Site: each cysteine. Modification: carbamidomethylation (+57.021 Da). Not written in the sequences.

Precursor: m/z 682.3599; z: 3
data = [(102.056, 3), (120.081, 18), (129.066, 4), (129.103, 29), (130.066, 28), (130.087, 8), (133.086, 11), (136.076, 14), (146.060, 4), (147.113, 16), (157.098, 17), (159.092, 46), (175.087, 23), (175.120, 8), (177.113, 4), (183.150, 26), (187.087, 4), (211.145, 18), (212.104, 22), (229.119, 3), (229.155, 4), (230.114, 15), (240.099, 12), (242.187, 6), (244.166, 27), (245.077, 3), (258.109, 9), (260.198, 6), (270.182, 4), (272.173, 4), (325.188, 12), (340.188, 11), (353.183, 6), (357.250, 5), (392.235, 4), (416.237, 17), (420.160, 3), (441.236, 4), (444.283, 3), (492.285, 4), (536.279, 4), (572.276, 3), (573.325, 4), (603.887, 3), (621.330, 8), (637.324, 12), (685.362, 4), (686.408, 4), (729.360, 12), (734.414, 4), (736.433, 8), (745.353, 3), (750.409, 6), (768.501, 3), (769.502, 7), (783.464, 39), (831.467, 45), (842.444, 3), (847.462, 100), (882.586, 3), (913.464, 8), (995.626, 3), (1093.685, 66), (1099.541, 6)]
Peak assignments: 147.11 y1, 260.20 y2, 492.29 y4, 621.33 y5, 734.41 y6, 831.47 y7, 416.24 y7++, 258.11 b2, 913.46 b8, 129.10 y1-H2O, 130.09 y1-NH3, 242.19 y2-H2O, 240.10 b2-H2O, 353.18 b3-H2O, 102.06 a1, 230.11 a2, 340.19 int(PLE), 441.24 int(PLET), 572.28 int(PLETM), 685.36 int(PLETMI), 159.09 W immonium
Putative peptide: EQIKLDEGW(ox)VPLETMIK, 50%; EQIKLDEGWVPLETM(ox)IK, 45%
The peaks do not settle the modification site.
Protein match: Lupus La protein homolog (Ssb, P32067) | Position in protein: 38-54

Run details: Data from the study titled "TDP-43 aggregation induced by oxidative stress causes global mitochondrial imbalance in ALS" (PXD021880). The biological source of the sample is Mus musculus. The proteins had been digested by trypsin. Instrument | Q Exactive HF. Fragments with a clear isotope pattern were recalculated as singly charged ions.